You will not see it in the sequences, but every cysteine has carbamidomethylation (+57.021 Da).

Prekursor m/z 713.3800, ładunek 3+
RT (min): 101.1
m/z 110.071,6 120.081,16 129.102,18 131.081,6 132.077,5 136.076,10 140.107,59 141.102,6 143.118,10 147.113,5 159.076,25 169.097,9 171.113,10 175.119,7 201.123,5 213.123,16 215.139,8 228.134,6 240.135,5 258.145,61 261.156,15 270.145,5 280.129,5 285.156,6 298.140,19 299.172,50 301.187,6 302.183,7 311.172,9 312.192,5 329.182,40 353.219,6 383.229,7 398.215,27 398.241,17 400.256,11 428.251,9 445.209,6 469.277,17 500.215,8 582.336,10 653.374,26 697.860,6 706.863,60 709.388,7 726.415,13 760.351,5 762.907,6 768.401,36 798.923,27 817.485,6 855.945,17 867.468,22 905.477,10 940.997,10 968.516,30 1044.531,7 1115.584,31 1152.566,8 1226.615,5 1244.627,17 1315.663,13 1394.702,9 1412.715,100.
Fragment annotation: 147.113 -> y1, 261.156 -> y3, 131.081 -> y3++, 398.215 -> y4, 582.336 -> y5, 653.374 -> y6, 768.401 -> y7, 867.468 -> y8, 968.516 -> y9, 1115.584 -> y10, 1244.627 -> y11, 1315.663 -> y12, 1412.715 -> y13, 706.863 -> y13++, 798.923 -> y14++, 855.945 -> y15++, 905.477 -> y16++, 940.997 -> y17++, 159.076 -> b2, 258.145 -> b3, 329.182 -> b4, 428.251 -> b5, 726.415 -> b7, 129.102 -> y1-H2O, 1226.615 -> y11-H2O, 1394.702 -> y13-H2O, 697.860 -> y13-H2O++, 240.135 -> b3-H2O, 311.172 -> b4-H2O, 709.388 -> b7-NH3, 301.187 -> a4, 400.256 -> a5, 141.102 -> internal PA-CO, 143.118 -> internal VA-CO, 169.097 -> internal PA, 171.113 -> internal VA, 201.123 -> internal TV, 228.134 -> internal GVA, 280.129 -> internal PAE-H2O, 285.156 -> internal AVN, 298.140 -> internal PAE, 299.172 -> internal NK[Propionyl], 353.219 -> internal K[Propionyl]PA, 398.241 -> internal VNK[Propionyl], 445.209 -> internal PAEF, 469.277 -> internal AVNK[Propionyl], 110.071 -> imm(H), 120.081 -> imm(F)
Peptide: TGVAVNK[Propionyl]PAEFTVDAK[Propionyl]HGGK [highly likely]
Chemical formula: C95H152N26O30; Calculated mass: 2137.1168 Da; Share of listed intensity explained: 84%; Backbone bonds with an ion: 17 of 19; Observed mass: 2137.118 Da; Order not fixed by the main ion series: T1-G2

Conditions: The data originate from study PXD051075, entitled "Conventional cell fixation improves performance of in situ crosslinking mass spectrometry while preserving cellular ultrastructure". Species listed for the study: Escherichia coli and Homo sapiens. Recorded for this sample: strain: A549; material: cells; treatment: no fixation; dose: 1 mM labeling reagent; time: 30 min labeling; medium: Ham's F-12K with 10% FBS. Cleavage enzyme: trypsin. Data were collected with HCD fragmentation on Orbitrap Eclipse.